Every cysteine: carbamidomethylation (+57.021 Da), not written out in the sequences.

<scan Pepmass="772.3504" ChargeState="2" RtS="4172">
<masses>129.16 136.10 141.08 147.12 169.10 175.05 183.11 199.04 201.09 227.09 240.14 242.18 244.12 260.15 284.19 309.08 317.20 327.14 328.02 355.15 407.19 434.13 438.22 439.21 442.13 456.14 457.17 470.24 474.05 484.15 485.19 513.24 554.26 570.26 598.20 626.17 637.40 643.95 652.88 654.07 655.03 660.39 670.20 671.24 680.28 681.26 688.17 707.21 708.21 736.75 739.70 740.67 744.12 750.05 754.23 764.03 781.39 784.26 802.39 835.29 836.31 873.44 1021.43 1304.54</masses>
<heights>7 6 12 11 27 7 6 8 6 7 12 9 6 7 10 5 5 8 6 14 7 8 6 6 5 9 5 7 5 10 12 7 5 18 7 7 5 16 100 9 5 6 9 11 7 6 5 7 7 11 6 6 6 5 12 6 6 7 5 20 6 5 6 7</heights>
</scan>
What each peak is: {"y12²⁺": 652.88, "b2": 169.10, "y7": 835.29, "y12-H2O²⁺": 643.95, "a2": 141.08, "b3": 240.14, "y14²⁺": 736.75, "y3": 434.13, "y5": 707.21, "y12": 1304.54, "y1": 175.05, "y9": 1021.43, "y7 iso1": 836.31, "a4": 309.08, "y2-H2O": 317.20}
Likeliest peptide: APAPGEGEGASWVCR [very high, 99%]
PTMs: only the fixed ones | Elemental formula: C65H98N20O22S | Monoisotopic mass: 1542.6885 Da | Cleavages seen: 8 of 14 | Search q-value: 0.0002 | Organism: Mus musculus | Precursor neutral mass: 1542.686 Da

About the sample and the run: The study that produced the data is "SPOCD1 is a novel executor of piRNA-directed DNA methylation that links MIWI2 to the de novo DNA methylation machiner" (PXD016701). Sample origin: Mus musculus. The study asks how the piRNA-guided protein MIWI2 directs de novo DNA methylation of young transposable elements in male foetal germ cells. Anti-HA affinity purifications from foetal testes of mice carrying HA-tagged SPOCD1 were compared with the same purification from wild-type testes to find SPOCD1-associated proteins, with lysates treated with benzonase. Sample conditions: material: foetal testis; time: embryonic day 16.5; genotype: Spocd1 HA-tagged (Spocd1HA/+); treatment: benzonase; extract: anti-HA immunoprecipitation. Proteolysis: trypsin. These are HCD spectra acquired on Orbitrap Fusion Lumos. Low-resolution MS/MS; allow 0.5 m/z on fragment masses.